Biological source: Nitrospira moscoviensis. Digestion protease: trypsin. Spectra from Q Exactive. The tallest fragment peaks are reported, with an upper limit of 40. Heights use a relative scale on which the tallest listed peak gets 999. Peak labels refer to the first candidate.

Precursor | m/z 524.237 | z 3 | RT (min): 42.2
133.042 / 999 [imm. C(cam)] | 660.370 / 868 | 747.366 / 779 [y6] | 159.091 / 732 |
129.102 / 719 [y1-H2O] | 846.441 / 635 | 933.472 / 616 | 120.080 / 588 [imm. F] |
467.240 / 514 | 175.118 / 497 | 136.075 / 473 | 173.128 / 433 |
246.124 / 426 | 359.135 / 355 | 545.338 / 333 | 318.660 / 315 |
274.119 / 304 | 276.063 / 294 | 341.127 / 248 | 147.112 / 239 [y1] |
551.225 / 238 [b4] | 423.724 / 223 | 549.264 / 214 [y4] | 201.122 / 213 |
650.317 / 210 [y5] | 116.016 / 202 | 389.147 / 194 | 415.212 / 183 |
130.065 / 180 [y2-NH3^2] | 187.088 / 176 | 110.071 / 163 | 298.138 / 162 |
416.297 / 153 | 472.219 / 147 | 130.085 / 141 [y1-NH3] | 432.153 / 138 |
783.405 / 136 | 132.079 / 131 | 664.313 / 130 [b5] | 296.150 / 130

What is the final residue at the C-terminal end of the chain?
Lysine, symbol K.

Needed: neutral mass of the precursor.
It is 1569.689 Da, since (m/z − 1.00728) × 3 gives that value.

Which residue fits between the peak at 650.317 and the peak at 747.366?
The step is 97.049; proline (P) has residue mass 97.053 and matches it.

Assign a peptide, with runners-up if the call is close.
FKDC[Carbamidomethyl]LC[Carbamidomethyl]PTC[Carbamidomethyl]LEK (high, 99%)
Apparently also in the isolation window: LSWDEIKR (2+), giving 175.118 y1; 201.122 b2; 416.297 y3; 545.338 y4; 846.441 y6; 933.472 y7